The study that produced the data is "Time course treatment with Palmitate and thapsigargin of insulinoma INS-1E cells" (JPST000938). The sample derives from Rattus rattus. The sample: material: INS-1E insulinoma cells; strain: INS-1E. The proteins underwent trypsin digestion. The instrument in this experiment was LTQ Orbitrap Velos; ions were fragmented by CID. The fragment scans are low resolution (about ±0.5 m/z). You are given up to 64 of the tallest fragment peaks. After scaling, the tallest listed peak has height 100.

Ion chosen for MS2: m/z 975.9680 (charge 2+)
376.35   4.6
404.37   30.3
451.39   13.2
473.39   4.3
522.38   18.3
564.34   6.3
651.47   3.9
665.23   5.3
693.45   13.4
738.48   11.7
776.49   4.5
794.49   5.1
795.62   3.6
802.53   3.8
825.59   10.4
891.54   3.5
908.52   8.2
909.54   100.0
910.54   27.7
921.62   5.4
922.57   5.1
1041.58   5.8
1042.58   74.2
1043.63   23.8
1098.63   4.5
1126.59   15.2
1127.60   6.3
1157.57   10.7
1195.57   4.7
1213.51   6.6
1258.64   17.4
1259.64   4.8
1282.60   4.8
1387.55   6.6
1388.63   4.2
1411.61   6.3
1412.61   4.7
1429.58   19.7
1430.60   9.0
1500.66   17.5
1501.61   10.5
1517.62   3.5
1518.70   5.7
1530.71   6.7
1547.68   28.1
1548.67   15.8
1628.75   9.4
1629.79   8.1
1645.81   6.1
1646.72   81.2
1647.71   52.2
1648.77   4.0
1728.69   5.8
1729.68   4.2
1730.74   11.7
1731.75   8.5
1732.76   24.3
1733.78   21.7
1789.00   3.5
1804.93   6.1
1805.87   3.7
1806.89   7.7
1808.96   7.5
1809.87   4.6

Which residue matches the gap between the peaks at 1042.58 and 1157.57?
Peak-to-peak difference 114.99; matches aspartate (D), residue mass 115.03.

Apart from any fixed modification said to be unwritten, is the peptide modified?
Modified: yes (an iTRAQ 8-plex tag on the N-terminus, carbamidomethylation on C2, carbamidomethylation on C7 and an iTRAQ 8-plex tag on K12).

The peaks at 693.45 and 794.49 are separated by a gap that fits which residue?
Observed difference: 101.04. Matching residue: threonine (T). Residue mass: 101.05.

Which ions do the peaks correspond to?
451.39 [y1+]; 522.38 [y2+]; 651.47 [y3+]; 738.48 [y4+]; 825.59 [y5+]; 1042.58 [y7+]; 1157.57 [y8+]; 1258.64 [y9+]; 1387.55 [y10+]; 1547.68 [y11+]; 404.37 [b1+]; 564.34 [b2+]; 693.45 [b3+]; 794.49 [b4+]; 909.54 [b5+]; 1126.59 [b7+]; 1213.51 [b8+]; 1429.58 [b10+]; 1500.66 [b11+]; 1530.71 [y11-NH3+]; 776.49 [b4-H2O+]; 891.54 [b5-H2O+]; 1195.57 [b8-H2O+]; 1282.60 [b9-H2O+]; 1411.61 [b10-H2O+]; 376.35 [a1+]; 1098.63 [a7+]; 910.54 [b5+ isotope]; 1043.63 [y7+ isotope]; 1127.60 [b7+ isotope]; 1259.64 [y9+ isotope]; 1388.63 [y10+ isotope]; 1412.61 [b10-H2O+ isotope]; 1430.60 [b10+ isotope]; 1501.61 [b11+ isotope]; 1548.67 [y11+ isotope]

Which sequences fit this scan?
[iTRAQ8plex]-VC[Carbamidomethyl]ETDGC[Carbamidomethyl]SSEAK[iTRAQ8plex]
Confidence: 99%